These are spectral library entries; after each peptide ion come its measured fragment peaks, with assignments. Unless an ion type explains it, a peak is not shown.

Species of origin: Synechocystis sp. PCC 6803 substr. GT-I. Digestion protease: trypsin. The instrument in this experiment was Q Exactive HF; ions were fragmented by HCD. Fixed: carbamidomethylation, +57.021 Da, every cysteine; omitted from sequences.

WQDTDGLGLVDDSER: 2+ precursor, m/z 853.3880
159.09 = 80.66 imm W;
175.12 = 19.63 y1;
228.13 = 9.09 internal GLG;
244.09 = 4.57 internal QD;
287.15 = 7.68 a2;
298.12 = 42.53 b2-NH3;
315.15 = 32.57 b2;
391.19 = 25.22 y3;
413.15 = 14.53 b3-NH3;
430.17 = 11.41 b3;
506.22 = 19.20 y4;
621.25 = 25.85 y5;
629.22 = 5.51 b5-NH3;
686.24 = 6.71 b6-NH3;
720.32 = 31.47 y6;
751.34 = 5.98 y14-H2O++;
833.40 = 16.04 y7;
890.42 = 100.00 y8;
1003.50 = 13.59 y9;
1060.53 = 62.99 y10;
1175.55 = 25.17 y11;
1276.60 = 26.71 y12;
1373.62 = 8.18 y13-H2O;
1391.63 = 85.01 y13;
1502.66 = 20.09 y14-NH3;
1519.68 = 6.47 y14
Assignment confidence: 0.99

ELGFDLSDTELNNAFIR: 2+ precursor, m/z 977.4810
175.12 = 19.41 y1;
177.10 = 13.40 internal GF-CO;
201.12 = 5.09 internal LS;
205.10 = 9.14 internal GF;
215.14 = 27.56 a2;
225.12 = 19.23 b2-H2O;
229.12 = 3.43 internal DL;
243.13 = 14.51 b2;
263.10 = 8.47 internal FD;
282.14 = 4.70 b3-H2O;
288.20 = 10.21 y2;
300.16 = 15.50 b3;
316.15 = 2.88 internal DLS;
320.12 = 46.46 internal GFD;
429.21 = 9.23 b4-H2O;
433.21 = 11.10 internal LGFD;
435.27 = 15.26 y3;
506.31 = 10.89 y4;
544.24 = 32.93 b5-H2O;
562.25 = 9.63 b5;
620.35 = 11.44 y5;
657.32 = 5.51 b6-H2O;
734.39 = 28.86 y6;
744.36 = 3.58 b7-H2O;
847.48 = 28.30 y7;
1077.57 = 39.04 y9;
1174.59 = 3.40 y10-H2O;
1175.58 = 5.26 y10-NH3;
1192.60 = 49.73 y10;
1261.62 = 8.10 y11-H2O;
1262.61 = 10.66 y11-NH3;
1279.63 = 100.00 y11;
1375.69 = 3.43 y12-NH3;
1392.71 = 31.45 y12;
1489.73 = 3.31 y13-H2O;
1490.72 = 4.54 y13-NH3;
1507.74 = 38.75 y13;
1654.81 = 4.17 y14;
1711.83 = 10.52 y15
Assignment confidence: 0.99

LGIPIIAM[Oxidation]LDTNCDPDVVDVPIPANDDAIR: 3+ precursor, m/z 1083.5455
284.20 = 2.39 b3;
312.16 = 7.50 internal PDV;
314.17 = 2.12 internal DVV;
324.23 = 2.79 internal IPI;
328.11 = 2.82 internal DPD;
359.24 = 4.27 y3;
381.25 = 4.79 b4;
411.22 = 2.15 internal PDVV;
427.18 = 2.26 internal DPDV;
436.22 = 11.03 y8++;
466.34 = 3.46 a5;
474.27 = 3.28 y4;
494.33 = 13.28 b5;
526.25 = 11.65 internal PDVVD;
541.29 = 2.14 y10++;
542.30 = 1.45 internal PIIAM[Oxidation];
579.42 = 1.75 a6;
590.82 = 1.33 y11++;
607.42 = 8.23 b6;
655.39 = 1.72 internal PIIAM[Oxidation]L;
678.45 = 3.87 b7;
703.34 = 2.13 y6;
774.37 = 1.53 y7;
825.49 = 6.17 b8;
871.43 = 41.31 y8;
938.57 = 4.09 b9;
984.51 = 2.56 y9;
985.51 = 2.58 y9 M+1;
1053.60 = 3.34 b10;
1064.55 = 1.73 y10-NH3;
1081.56 = 100.00 y10;
1180.63 = 7.81 y11;
1268.69 = 2.32 b12;
1295.66 = 14.90 y12;
1394.73 = 7.14 y13;
1428.72 = 3.06 b13;
1526.73 = 2.05 b14-NH3;
1543.75 = 13.11 b14;
1705.88 = 1.31 y16;
1755.83 = 2.49 b16
Assignment confidence: 0.99

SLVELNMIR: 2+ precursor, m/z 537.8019
86.10 = 29.00 imm L/I;
87.06 = 3.50 imm N;
102.06 = 1.55 imm E;
173.13 = 100.00 a2;
175.12 = 10.86 y1;
201.12 = 68.07 b2;
228.13 = 1.65 internal LN;
229.12 = 14.64 internal VE;
271.18 = 1.75 y2-NH3;
288.20 = 3.59 y2;
300.19 = 8.11 b3;
359.18 = 1.77 internal LNM;
419.24 = 4.65 y3;
429.24 = 3.59 b4;
437.74 = 2.18 y7++;
516.26 = 2.77 y4-NH3;
533.29 = 17.93 y4;
646.37 = 36.65 y5;
757.40 = 4.57 y6-H2O;
758.39 = 2.18 y6-NH3;
775.41 = 59.33 y6;
874.48 = 50.49 y7
Assignment confidence: 0.99